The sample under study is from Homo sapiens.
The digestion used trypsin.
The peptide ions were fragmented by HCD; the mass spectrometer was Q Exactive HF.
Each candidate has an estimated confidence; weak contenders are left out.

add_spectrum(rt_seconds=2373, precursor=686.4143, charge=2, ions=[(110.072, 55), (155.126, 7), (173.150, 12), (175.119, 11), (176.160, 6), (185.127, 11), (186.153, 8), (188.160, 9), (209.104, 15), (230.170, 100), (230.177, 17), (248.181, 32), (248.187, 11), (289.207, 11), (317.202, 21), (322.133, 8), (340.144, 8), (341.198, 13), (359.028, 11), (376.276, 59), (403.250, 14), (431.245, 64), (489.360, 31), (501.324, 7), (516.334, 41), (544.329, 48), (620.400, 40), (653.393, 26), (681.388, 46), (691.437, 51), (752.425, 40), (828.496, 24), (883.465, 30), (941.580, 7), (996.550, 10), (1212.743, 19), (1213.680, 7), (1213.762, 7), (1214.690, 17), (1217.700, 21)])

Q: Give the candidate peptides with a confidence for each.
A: {"[+229.1629]-SNLHAMIK[+229.1629]": "99%"}

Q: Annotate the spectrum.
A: 110.072 = imm H, 209.104 = int(HA), 230.170 = intact tag, 289.207 = a1, 317.202 = b1, 340.144 = int(HAM), 341.198 = b4^2, 376.276 = y1, 403.250 = a2, 431.245 = b2, 489.360 = y2, 516.334 = a3, 544.329 = b3, 620.400 = y3, 653.393 = a4, 681.388 = b4, 691.437 = y4, 752.425 = b5, 828.496 = y5, 883.465 = b6, 941.580 = y6, 996.550 = b7

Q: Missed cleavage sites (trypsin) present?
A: None were missed.

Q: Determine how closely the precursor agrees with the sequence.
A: Using the theoretical m/z of 686.4128, one obtains an error of +2.2 ppm.

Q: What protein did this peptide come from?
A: Pre-mRNA-processing factor 40 homolog A (PRPF40A, O75400), residues 234 to 241.

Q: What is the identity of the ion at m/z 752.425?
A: Identity of m/z 752.425: b5 - the first 5 residues (SNLHA), charge 1+.